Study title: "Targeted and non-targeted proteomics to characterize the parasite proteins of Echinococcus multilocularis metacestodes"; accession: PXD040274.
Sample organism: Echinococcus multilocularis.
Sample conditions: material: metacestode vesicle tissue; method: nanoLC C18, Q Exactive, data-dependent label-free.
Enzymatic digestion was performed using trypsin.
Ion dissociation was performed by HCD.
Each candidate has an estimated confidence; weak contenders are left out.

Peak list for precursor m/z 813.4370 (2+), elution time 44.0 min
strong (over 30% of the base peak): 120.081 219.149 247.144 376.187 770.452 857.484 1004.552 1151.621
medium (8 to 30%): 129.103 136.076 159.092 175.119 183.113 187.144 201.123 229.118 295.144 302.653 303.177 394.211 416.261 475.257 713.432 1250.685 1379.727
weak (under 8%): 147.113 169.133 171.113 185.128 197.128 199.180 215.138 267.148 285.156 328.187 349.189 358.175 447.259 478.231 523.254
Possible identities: {"FVEVFFSGPSIIGAR": "99%"}
Mods: none
Formula: C78H116N18O20
Monoisotopic mass: 1624.8613 Da
Mass error: -1.2 ppm
Intensity explained: 86%
Bond coverage: 10 of 14
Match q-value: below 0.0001
Observed mass: 1624.859 Da
Order not fixed by the main ion series: F1-V2, P9-I11, G13-A14
Interpreted peaks:
120.081,F immonium
171.113,int. IG
175.119,y1
183.113,int. SI-18
201.123,int. SI
219.149,a2
229.118,int. VE
247.144,b2
267.148,int. FF-28
295.144,int. FF
303.177,y3
328.187,int. VEV
358.175,b3-18
376.187,b3
394.211,int. VFF
416.261,y4
447.259,a4
475.257,b4
523.254,int. EVFF
713.432,y7
770.452,y8
857.484,y9
1004.552,y10
1151.621,y11
1250.685,y12
1379.727,y13